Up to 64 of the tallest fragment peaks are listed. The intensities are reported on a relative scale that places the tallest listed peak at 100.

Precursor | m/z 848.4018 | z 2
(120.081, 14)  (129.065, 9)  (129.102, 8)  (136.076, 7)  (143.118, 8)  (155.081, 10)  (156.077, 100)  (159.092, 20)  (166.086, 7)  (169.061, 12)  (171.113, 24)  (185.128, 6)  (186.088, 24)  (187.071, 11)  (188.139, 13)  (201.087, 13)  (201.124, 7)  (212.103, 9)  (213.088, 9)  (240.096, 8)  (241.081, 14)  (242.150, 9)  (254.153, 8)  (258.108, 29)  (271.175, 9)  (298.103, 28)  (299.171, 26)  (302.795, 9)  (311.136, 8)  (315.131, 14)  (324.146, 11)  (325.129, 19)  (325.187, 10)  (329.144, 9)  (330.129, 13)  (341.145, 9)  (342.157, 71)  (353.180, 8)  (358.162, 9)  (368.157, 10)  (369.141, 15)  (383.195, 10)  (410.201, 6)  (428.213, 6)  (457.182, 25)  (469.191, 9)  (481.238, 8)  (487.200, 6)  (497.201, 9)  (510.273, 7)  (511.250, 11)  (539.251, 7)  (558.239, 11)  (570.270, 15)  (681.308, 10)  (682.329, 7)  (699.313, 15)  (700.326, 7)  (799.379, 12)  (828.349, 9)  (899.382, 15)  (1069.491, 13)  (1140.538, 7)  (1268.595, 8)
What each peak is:
y1 +H	156.08
y2 +W	342.16
y3 +D	457.18
y4 +L	570.27
y5 +E	699.31
y6 +E	828.35
y7 +A	899.38
y9 +GL	1069.49
y10 +A	1140.54
y12 +GA	1268.60
b2 +LG	171.11
b3 +Q	299.17
b4 +E	428.21
y2-H2O	324.15
y5-H2O	681.31
b4-H2O	410.20
b6-NH3	539.25
a2	143.12
a3	271.18
GA internal	129.07
EG-H2O internal	169.06
LA internal	185.13
GQ internal	186.09
EG internal	187.07
AE internal	201.09
QE-H2O internal	240.10
AGL internal	242.15
QE internal	258.11
GQE internal	315.13
EGAA internal	329.14
AEE internal	330.13
ELD internal	358.16
EELD internal	487.20
immonium W	159.09
Peptide call: LGQEGAAGLAEELDWH (prob. 0.99)
Modified residues: none
Elemental formula: C74H110N20O26
Mass error: -0.6 ppm
Backbone bonds with an ion: 12 of 15
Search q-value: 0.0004
Protein: Uncharacterized protein (NFIA_059970, A1DPC0)
Residues: 46-61

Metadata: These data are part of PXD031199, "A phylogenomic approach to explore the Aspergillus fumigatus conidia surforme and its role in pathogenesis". Conditions of this sample: material: conidial surface peptides (trypsin shaving); medium: potato dextrose agar. The digestion used trypsin. The instrument in this experiment was Q Exactive HF.